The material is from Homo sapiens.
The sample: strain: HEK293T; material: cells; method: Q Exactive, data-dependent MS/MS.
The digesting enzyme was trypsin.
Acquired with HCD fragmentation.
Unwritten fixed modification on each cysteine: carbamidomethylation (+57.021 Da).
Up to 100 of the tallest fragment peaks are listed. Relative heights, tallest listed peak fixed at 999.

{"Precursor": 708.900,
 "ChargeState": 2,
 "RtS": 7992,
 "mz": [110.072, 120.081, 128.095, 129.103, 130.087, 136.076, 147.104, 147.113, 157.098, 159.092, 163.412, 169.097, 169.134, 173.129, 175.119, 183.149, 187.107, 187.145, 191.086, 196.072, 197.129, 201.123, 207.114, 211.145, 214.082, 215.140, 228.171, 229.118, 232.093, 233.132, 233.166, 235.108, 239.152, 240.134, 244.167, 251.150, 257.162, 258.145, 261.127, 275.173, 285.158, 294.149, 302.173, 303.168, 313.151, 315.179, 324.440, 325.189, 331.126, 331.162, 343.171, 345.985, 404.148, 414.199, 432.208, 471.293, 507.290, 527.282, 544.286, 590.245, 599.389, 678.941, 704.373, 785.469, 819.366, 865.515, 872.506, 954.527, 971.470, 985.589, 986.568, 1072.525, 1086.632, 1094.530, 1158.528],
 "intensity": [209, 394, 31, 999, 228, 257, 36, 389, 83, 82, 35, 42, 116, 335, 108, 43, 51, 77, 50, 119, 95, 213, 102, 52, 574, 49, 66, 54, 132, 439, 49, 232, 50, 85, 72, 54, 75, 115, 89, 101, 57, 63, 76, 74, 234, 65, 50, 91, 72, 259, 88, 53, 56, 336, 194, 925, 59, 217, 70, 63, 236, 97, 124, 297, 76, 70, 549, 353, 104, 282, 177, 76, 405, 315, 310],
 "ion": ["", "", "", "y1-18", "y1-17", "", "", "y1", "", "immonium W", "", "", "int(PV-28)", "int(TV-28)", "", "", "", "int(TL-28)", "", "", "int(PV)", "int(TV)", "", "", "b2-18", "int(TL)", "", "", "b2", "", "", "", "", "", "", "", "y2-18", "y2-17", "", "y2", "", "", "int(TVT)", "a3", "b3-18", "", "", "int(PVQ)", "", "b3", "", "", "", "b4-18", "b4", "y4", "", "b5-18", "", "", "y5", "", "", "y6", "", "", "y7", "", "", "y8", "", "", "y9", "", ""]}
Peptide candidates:
* [Carbamyl]-STVTLSWKPVQK (99%)
Modifications: carbamylation on the N-terminus
Molecular formula: C64H105N17O19
Intensity explained: 60%
Protein match: Apoptosis inhibitor 5 (API5, Q9BZZ5)
Protein positions: 437-448